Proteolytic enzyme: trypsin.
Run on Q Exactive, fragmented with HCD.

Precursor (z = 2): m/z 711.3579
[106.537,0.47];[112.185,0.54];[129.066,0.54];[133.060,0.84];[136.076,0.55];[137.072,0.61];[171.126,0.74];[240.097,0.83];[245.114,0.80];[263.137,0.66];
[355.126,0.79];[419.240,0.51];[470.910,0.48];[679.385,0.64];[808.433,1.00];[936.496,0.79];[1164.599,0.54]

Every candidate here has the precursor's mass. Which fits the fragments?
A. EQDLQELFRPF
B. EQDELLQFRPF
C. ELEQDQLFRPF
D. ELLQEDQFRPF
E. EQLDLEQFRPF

Option A, EQDLQELFRPF. Matching b and y ions: 6 for A, 3 for B, 3 for C, 2 for D and 4 for E.

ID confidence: confident, 99%
Interpreted peaks: 263.14: y2 | 419.24: y3 | 679.39: y5 | 808.43: y6 | 936.50: y7 | 1164.60: y9 | 240.10: b2-H2O | 355.13: b3-H2O